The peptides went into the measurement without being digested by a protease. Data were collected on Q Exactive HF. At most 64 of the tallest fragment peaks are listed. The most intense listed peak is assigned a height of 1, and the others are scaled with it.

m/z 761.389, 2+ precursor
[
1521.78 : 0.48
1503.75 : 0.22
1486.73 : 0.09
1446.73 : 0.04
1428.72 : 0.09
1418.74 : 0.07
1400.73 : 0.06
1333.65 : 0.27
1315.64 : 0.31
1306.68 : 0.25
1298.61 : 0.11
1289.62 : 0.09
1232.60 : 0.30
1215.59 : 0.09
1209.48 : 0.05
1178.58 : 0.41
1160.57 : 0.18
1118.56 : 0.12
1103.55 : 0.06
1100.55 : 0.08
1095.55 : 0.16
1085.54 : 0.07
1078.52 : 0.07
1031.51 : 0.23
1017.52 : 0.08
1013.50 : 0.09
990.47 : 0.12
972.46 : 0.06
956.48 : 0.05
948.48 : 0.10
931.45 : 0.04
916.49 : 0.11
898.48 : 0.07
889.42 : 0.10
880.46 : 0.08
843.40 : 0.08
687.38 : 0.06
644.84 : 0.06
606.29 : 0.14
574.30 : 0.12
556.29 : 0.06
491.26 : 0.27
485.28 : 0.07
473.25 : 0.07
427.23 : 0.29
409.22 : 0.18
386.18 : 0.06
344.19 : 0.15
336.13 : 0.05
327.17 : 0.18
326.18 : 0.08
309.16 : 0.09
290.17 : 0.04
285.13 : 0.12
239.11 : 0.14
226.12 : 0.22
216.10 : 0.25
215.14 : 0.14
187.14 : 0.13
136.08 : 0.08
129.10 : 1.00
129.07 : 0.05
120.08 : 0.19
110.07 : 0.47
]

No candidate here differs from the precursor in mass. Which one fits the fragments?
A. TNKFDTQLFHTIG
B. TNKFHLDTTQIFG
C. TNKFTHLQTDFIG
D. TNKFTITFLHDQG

A - TNKFDTQLFHTIG. The number of matched b and y ions is 17 for A, 7 for B, 8 for C and 7 for D.

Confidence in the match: 0.99
Fragment assignments: y(3) +TIG at 290.17; y(4) +H at 427.23; y(5) +F at 574.30; y(6) +L at 687.38; y(8) +TQ at 916.49; y(9) +D at 1031.51; y(10) +F at 1178.58; y(11) +K at 1306.68; b(2) +TN at 216.10; b(3) +K at 344.19; b(4) +F at 491.26; b(5) +D at 606.29; b(8) +TQL at 948.48; b(9) +F at 1095.55; b(10) +H at 1232.60; b(11) +T at 1333.65; b(12) +I at 1446.73; y(4)-H2O at 409.22; y(5)-H2O at 556.29; y(8)-H2O at 898.48; y(9)-H2O at 1013.50; y(10)-H2O at 1160.57; y(11)-H2O++ at 644.84; b(3)-H2O at 326.18; b(3)-NH3 at 327.17; b(4)-H2O at 473.25; b(8)-NH3 at 931.45; b(9)-NH3 at 1078.52; b(10)-NH3 at 1215.59; b(11)-H2O at 1315.64; b(12)-H2O at 1428.72; a(12) at 1418.74; internal-TI-CO at 187.14; internal-TI at 215.14; internal-HT at 239.11; internal-FH at 285.13; internal-FHT at 386.18; immonium H at 110.07; immonium F at 120.08